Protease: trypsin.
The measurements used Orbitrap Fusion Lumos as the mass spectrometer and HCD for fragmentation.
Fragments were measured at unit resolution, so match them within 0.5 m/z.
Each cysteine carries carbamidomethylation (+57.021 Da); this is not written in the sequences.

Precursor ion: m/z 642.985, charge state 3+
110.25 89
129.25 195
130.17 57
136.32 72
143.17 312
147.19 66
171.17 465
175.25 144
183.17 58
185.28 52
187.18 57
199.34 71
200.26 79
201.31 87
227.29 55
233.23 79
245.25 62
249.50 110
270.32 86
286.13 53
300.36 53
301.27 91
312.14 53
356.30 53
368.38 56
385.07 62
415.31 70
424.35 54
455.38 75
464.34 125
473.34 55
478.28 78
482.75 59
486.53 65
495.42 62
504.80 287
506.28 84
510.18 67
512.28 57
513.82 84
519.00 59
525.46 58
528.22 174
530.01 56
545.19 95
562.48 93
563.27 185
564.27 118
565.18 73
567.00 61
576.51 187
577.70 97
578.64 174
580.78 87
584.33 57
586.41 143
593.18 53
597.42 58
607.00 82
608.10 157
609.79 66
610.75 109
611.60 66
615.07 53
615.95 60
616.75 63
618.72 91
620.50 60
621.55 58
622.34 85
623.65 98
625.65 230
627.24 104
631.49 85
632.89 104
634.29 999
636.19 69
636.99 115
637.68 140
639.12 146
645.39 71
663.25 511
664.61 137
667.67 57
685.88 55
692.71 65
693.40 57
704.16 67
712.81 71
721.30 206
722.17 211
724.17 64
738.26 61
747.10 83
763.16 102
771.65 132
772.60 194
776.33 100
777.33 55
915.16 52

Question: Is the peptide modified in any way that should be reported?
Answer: Nope.

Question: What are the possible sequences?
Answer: {"VAVDTGTQHNQISAGCLR": 0.99}

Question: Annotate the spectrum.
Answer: immonium H at 110.25; a2+ at 143.17; b2+ at 171.17; y1+ at 175.25; b3+ at 270.32; y5+ or b11++ at 576.51; y10++ at 578.64; b12++ at 632.89; y6-H2O+ at 645.39; y6+ at 663.25; y13++ at 721.30; y7+ at 776.33; y7+ 13C at 777.33

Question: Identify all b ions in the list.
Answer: b2, b3 and b12.